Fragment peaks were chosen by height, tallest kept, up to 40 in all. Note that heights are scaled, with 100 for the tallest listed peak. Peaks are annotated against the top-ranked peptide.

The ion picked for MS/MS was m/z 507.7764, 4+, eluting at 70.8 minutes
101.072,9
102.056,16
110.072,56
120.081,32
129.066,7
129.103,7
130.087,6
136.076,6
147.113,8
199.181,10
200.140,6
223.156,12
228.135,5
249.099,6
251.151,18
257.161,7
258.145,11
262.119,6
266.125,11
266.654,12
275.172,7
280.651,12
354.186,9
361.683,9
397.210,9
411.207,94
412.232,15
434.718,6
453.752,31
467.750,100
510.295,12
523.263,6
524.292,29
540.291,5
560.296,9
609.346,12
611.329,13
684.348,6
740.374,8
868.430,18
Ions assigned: 147.113: y1 +K, 275.172: y2 +Q, 412.232: y3 +H, 540.291: y4 +Q, 611.329: y5 +A, 740.374: y6 +E, 868.430: y8 +GA, 434.718: y8 2+, 251.151: b2 +HL, 560.296: b5 +ATH, 280.651: b5 2+, 354.186: b6 2+ +F, 411.207: b7 2+ +N, 467.750: b8 2+ +L, 524.292: b9 2+ +L, 609.346: b11 2+ +IG, 129.103: y1-H2O, 130.087: y1-NH3, 257.161: y2-H2O, 258.145: y2-NH3, 523.263: y4-NH3, 361.683: y6-H2O 2+, 223.156: a2, 129.066: int. GA, 200.140: int. NL-CO, 228.135: int. NL, 262.119: int. FN, 266.125: int. QH, 101.072: imm(Q), 102.056: imm(E), 110.072: imm(H), 120.081: imm(F)
Interpretation: HLATHFNLLIGAEAQHQK, 0.99
Monoisotopic mass: 2027.0701 Da
Mass error: +3.2 ppm
Share of listed intensity explained: 86%
Source protein: Liprin-beta-1 (PPFIBP1, Q86W92)
Position in protein: 865-882
Taxon: Homo sapiens
Measured neutral mass: 2027.076 Da

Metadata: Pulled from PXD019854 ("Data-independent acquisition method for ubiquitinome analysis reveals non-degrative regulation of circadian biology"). The sample comes from Homo sapiens. Sample conditions: strain: U2OS; material: cells; treatment: MG132 (proteasome inhibitor); dose: 10 µM; time: 4 h; medium: DMEM with 10% fetal bovine serum; extract: diGly (K-ε-GG) antibody enrichment; fraction: pool P1. The proteins underwent trypsin digestion. For these measurements the instrument was Q Exactive and fragmentation was done by HCD.